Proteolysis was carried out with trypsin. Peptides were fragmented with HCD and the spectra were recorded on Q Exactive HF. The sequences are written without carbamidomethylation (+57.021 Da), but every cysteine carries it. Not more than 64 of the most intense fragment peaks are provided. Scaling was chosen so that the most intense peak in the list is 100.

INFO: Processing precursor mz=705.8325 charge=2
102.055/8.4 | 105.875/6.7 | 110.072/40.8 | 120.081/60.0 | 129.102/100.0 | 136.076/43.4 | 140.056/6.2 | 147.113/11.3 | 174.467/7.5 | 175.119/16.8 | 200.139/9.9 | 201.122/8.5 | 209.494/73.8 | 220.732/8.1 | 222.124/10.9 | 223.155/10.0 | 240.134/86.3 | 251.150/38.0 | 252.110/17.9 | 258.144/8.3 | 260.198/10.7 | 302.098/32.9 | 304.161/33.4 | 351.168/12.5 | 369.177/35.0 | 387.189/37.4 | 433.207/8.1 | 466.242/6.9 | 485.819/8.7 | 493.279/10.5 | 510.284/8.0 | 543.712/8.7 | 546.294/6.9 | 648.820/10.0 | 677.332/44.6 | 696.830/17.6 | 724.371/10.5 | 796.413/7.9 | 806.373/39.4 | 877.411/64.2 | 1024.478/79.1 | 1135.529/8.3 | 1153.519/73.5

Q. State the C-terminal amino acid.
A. Arginine (R).

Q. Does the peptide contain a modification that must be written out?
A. The answer is no.

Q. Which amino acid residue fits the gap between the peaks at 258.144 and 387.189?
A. The spacing of 129.045 matches glutamate (E), whose residue mass is 129.043.

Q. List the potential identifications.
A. EKEFAEMLEER (firm)

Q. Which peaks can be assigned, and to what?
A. 102.055 is a(1); 120.081 is imm(F); 175.119 is y(1); 240.134 is b(2)-H2O; 258.144 is b(2); 304.161 is y(2); 369.177 is b(3)-H2O; 387.189 is b(3); 433.207 is y(3); 546.294 is y(4); 677.332 is y(5); 696.830 is precursor-H2O 2+; 806.373 is y(6); 877.411 is y(7); 1024.478 is y(8); 1135.529 is y(9)-H2O; 1153.519 is y(9)